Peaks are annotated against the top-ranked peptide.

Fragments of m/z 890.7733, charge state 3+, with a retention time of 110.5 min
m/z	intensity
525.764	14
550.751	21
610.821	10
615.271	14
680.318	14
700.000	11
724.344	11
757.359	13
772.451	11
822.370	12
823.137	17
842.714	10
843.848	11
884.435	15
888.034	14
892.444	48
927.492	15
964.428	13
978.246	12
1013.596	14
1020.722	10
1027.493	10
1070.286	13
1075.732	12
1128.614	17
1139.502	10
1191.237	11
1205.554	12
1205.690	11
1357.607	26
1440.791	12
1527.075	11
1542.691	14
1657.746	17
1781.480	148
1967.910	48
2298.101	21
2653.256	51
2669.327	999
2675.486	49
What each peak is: 772.451 y7 | 1013.596 y9 +LQ | 1128.614 y10 +D | 1440.791 y13 +QIA | 927.492 y16 2+ +FHE | 550.751 b10 2+ | 615.271 b11 2+ +E | 1357.607 b12 +Q | 1205.554 b22 2+ | 884.435 precursor-H2O 3+ | 2669.327 precursor
First choice: KLEGDASDFHEQIADLQAQIAELK with an M+1 precursor
Posterior probability: 0.85
Alternative assignments: another sequence or form - 0.15
Elemental formula: C116H185N31O41; Explained intensity: 64%; Bond coverage: 8 of 23; Protein: Myosin-11 (MYH11, P35749); Protein's organism: Homo sapiens; Measured neutral mass: 2669.298 Da (M+1 peak); Residues the ladder does not order: K1-D8, F9-H10, I13-A14, L16-Q17, A18-E22, L23-K24

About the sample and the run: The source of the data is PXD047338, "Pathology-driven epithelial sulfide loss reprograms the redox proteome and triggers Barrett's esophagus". The sample was sourced from Homo sapiens. Proteolysis: trypsin. The instrument was timsTOF Pro 2.